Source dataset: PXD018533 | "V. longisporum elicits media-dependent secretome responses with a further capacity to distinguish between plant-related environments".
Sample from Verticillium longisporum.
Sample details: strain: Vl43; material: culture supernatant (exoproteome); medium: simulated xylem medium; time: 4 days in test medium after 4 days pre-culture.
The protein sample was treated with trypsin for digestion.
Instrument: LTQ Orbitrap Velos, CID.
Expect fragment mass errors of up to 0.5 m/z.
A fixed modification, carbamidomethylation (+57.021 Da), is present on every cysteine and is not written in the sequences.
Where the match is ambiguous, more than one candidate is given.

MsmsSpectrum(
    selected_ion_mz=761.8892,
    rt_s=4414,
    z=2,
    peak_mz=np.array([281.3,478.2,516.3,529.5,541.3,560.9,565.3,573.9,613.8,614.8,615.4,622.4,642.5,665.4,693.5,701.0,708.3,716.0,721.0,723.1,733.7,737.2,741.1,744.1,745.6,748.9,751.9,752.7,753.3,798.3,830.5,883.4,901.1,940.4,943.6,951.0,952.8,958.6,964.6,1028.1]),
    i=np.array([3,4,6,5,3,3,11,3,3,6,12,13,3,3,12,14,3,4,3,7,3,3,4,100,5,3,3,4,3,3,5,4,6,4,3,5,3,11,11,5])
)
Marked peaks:
622.4 → y6
693.5 → y7
964.6 → y10
565.3 → y5
958.6 → b11
830.5 → b9
541.3 → b6-H2O
642.5 → b7-H2O
Likeliest peptide: AAETSVTVAAGSTTTR 0.90
Modifications: none; Elemental formula: C61H107N19O26; Precursor mass error: +0.3 ppm; Share of listed intensity explained: 22%; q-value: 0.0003; Precursor neutral mass: 1521.764 Da